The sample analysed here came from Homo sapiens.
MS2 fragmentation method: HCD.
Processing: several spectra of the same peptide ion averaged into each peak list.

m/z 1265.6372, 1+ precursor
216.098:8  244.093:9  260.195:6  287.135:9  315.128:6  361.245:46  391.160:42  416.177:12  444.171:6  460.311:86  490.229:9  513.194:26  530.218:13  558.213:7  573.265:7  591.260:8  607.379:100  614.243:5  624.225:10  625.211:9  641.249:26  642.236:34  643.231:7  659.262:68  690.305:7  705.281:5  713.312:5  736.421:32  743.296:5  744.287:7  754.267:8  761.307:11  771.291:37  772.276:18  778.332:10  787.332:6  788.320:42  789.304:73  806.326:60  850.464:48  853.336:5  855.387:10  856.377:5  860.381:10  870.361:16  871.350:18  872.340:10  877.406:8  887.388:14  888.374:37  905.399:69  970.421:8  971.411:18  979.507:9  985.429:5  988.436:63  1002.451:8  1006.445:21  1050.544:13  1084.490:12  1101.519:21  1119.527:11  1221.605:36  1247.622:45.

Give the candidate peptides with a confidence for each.
TNAENEFVTIK
Chance of being right: 99%

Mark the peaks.
260.20 (y2), 361.25 (y3), 460.31 (y4), 607.38 (y5), 736.42 (y6), 850.46 (y7), 979.51 (y8), 1050.54 (y9), 216.10 (b2), 287.14 (b3), 416.18 (b4), 530.22 (b5), 659.26 (b6), 806.33 (b7), 905.40 (b8), 1006.45 (b9), 1119.53 (b10), 513.19 (b5-NH3), 641.25 (b6-H2O), 642.24 (b6-NH3), 788.32 (b7-H2O), 789.30 (b7-NH3), 887.39 (b8-H2O), 888.37 (b8-NH3), 988.44 (b9-H2O), 1101.52 (b10-H2O), 778.33 (a7), 877.41 (a8), 1247.62 (prec-H2O), 244.09 (internal EN), 315.13 (internal NAE), 391.16 (internal NEF), 444.17 (internal AENE), 490.23 (internal NEFV), 643.23 (b6-NH3 13C)

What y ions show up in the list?
y2, y3, y4, y5, y6, y7, y8 and y9.